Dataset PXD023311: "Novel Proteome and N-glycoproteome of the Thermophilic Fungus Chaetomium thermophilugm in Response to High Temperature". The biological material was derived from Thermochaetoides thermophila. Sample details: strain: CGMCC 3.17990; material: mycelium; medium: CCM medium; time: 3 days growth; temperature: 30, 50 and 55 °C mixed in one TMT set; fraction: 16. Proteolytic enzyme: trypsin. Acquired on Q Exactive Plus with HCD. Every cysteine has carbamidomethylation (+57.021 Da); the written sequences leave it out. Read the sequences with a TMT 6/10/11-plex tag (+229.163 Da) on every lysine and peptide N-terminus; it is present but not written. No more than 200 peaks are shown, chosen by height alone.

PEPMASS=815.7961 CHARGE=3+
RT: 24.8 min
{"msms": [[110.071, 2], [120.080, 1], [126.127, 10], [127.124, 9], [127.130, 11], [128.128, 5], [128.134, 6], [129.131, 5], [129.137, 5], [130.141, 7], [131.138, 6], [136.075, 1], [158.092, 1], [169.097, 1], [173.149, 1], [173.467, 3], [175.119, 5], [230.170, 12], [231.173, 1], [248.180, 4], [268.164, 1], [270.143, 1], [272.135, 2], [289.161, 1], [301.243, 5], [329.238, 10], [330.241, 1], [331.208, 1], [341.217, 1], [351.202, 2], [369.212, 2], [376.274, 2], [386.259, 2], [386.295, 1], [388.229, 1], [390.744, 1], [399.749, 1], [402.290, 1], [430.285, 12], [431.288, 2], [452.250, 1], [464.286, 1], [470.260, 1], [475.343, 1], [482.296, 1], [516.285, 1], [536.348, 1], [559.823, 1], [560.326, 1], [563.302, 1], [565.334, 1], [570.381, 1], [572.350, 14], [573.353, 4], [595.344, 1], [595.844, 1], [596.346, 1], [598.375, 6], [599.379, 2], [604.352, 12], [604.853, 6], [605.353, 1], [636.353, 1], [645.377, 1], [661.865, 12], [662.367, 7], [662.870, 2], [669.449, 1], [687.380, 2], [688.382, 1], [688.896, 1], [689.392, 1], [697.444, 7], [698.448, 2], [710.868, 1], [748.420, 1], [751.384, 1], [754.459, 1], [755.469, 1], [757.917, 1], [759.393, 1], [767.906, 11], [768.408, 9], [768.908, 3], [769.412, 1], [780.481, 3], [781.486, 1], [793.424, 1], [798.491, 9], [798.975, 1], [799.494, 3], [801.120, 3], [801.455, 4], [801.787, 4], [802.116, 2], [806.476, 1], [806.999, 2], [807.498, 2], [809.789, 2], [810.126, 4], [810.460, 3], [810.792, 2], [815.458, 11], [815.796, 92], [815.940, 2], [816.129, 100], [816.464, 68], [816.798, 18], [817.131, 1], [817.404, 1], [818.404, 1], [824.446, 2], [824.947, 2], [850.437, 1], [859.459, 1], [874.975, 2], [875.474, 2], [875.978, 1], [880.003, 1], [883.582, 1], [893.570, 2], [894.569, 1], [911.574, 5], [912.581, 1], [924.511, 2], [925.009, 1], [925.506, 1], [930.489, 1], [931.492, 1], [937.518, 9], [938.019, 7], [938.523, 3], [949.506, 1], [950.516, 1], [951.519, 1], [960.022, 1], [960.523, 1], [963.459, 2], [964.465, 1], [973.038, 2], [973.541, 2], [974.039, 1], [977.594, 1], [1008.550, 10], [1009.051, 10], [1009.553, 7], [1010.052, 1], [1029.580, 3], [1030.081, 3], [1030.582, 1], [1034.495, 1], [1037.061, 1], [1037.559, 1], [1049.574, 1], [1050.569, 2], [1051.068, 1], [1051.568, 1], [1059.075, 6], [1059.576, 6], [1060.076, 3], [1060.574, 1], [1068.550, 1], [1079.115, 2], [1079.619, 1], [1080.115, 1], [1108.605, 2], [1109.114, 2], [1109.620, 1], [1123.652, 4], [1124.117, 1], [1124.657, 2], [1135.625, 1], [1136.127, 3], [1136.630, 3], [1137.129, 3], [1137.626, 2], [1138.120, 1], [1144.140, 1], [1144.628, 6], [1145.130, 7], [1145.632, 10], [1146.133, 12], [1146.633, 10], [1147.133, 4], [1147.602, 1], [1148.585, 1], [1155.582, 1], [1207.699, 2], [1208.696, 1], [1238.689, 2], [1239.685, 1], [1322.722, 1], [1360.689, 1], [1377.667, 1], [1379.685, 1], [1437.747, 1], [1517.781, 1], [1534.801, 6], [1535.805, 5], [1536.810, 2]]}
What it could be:
1. VTPAVTIPDDKYDALVNR	very high
Monoisotopic mass: 2444.3681 Da
Share of listed intensity explained: 83%
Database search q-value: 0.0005
Taxon: Chaetomium thermophilum
Neutral mass: 2444.366 Da
Order taken from the database: none
Matched peaks:
- p+++ isotope, 816.129
- p+++, 815.796
- p+++ 2nd isotope, 816.464
- p+++ 3rd isotope, 816.798
- y(5)+, 572.350
- cleaved tag, 230.170
- y(9)++, 661.865
- b(2)+, 430.285
- y(8)++, 604.352
- y(11)++, 767.906
- tag reporter, 127.130
- y(16)++ isotope, 1009.051
- tag reporter, 126.127
- b(1)+, 329.238
- y(16)++, 1008.550
- b(13)++, 937.518
- b(6)+, 798.491
- y(11)++ isotope, 768.408
- tag reporter, 127.124
- y(9)++ isotope, 662.367
- b(13)++ isotope, 938.019
- b(5)+, 697.444
- tag reporter, 130.141
- y(16)++ 2nd isotope, 1009.553
- y(11)+, 1534.801
- b(4)+, 598.375
- y(17)++ isotope, 1059.576
- tag reporter, 131.138
- tag reporter, 128.134
- y(8)++ isotope, 604.853
- y(17)++, 1059.075
- a(1)+, 301.243
- tag reporter, 129.137
- y(1)+, 175.119
- tag reporter, 129.131
- tag reporter, 128.128
- b(7)+, 911.574
- y(11)+ isotope, 1535.805
- b(9)+, 1123.652
- y(5)+ isotope, 573.353
- p-NH3+++, 810.126
- y(17)++ 2nd isotope, 1060.076
- p-NH3+++ isotope, 810.460
- b(17)++ isotope, 1136.630
- b(6)-H2O+, 780.481
- b(13)++ 2nd isotope, 938.523
- b(6)+ isotope, 799.494
- b(15)++ isotope, 1030.081
- y(11)++ 2nd isotope, 768.908
- b(15)++, 1029.580
- b(17)++, 1136.127
- b(17)++ 2nd isotope, 1137.129
- b(10)+, 1238.689
- p-H2O+++, 809.789
- internal PDDKYD, 963.459
- b(14)++, 973.038
- y(13)++ isotope, 875.474
- internal TPAV, 369.212
- b(14)++ isotope, 973.541
- b(17)++ 3rd isotope, 1137.626
- y(11)+ 2nd isotope, 1536.810
- p-NH3+++ 2nd isotope, 810.792
- b(9)+ isotope, 1124.657
- y(17)-NH3++, 1050.569
- b(2)+ isotope, 431.288
- y(13)++, 874.975
- y(12)++, 824.446
- y(9)++ 2nd isotope, 662.870
- y(12)++ isotope, 824.947
- y(14)++, 924.511
- b(7)-H2O+, 893.570
- b(4)+ isotope, 599.379
- y(8)+, 1207.699
- y(2)-NH3+, 272.135
- y(6)+, 687.380
- b(16)++, 1079.115
- b(5)+ isotope, 698.448
- internal PA, 169.097
- b(15)++ 2nd isotope, 1030.582
- y(8)-NH3++, 595.844
- y(8)++ 2nd isotope, 605.353
- b(7)+ isotope, 912.581
- y(7)+, 850.437
- b(6)-H2O+ isotope, 781.486
- b(10)+ isotope, 1239.685
- b(16)++ isotope, 1079.619
- y(15)++ isotope, 960.523
- y(9)+, 1322.722
- internal PAV, 268.164
- cleaved tag isotope, 231.173
- y(11)-NH3+, 1517.781
- b(14)++ 2nd isotope, 974.039
- b(1)+ isotope, 330.241
- y(8)-NH3++ isotope, 596.346
- internal DDKY, 751.384
- a(2)+, 402.290
- y(14)++ 2nd isotope, 925.506
- b(16)++ 2nd isotope, 1080.115
- y(10)-NH3++, 710.868
- y(16)++ 3rd isotope, 1010.052
- y(14)++ isotope, 925.009
- internal DKY, 636.353
- a(7)+, 883.582
- y(11)-NH3++, 759.393
- a(5)+, 669.449
- y(17)-NH3++ 2nd isotope, 1051.568
- y(2)+, 289.161
- a(4)+, 570.381
- y(17)-NH3++ isotope, 1051.068
- imm. Y, 136.075
- y(8)-H2O++, 595.344
- internal PDDKYD isotope, 964.465
- internal TPA, 270.143
- internal PAVTI, 482.296
- y(17)++ 3rd isotope, 1060.574
- y(10)+, 1437.747
- y(8)+ isotope, 1208.696
- b(7)-H2O+ isotope, 894.569
- y(15)++, 960.022
- y(1)-NH3+, 158.092
- y(3)+, 388.229
- b(12)++, 880.003
- y(6)+ isotope, 688.382
- y(11)++ 3rd isotope, 769.412
- y(13)++ 2nd isotope, 875.978